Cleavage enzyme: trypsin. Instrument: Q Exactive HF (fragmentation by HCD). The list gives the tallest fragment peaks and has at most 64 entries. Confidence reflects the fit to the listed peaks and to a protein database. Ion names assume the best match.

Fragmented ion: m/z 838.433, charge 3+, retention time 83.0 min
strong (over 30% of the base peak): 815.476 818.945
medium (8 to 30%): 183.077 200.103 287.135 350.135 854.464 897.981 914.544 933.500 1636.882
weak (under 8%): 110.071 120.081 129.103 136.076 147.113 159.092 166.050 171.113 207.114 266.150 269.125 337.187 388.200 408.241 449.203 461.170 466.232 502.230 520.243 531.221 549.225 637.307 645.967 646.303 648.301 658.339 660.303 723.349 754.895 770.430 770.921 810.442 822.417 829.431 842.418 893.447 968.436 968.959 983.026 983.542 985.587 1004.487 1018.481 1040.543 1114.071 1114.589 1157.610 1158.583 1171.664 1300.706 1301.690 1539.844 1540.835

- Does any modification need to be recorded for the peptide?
  None to report.

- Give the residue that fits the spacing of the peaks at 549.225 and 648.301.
  The gap equals 99.076 and corresponds to valine (V), which has a residue mass of 99.068.

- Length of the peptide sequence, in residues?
  24 residues long.

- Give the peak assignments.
  120.081 is imm(F), 129.103 is y1-18, 147.113 is y1, 159.092 is imm(W), 171.113 is internal VA, 183.077 is b2-17, 200.103 is b2, 266.150 is internal APP, 269.125 is b3-18, 287.135 is b3, 337.187 is internal APPA, 350.135 is internal SFD, 408.241 is y7^2, 449.203 is internal SFDV, 466.232 is internal PPAAE, 531.221 is b5-18, 549.225 is b5, 648.301 is b6, 810.442 is y15-17^2, 815.476 is y7, 818.945 is y15^2, 854.464 is y16^2, 897.981 is y17^2, 914.544 is y8, 933.500 is y18^2, 983.026 is y19^2, 985.587 is y9, 1040.543 is y20^2, 1114.071 is y21^2, 1157.610 is y22^2, 1171.664 is y10, 1300.706 is y11, 1539.844 is y14, 1540.835 is y14 iso1, 1636.882 is y15

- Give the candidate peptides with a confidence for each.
  AQSFDVASAPPAAEWAVPQSSRLK (high, 99%)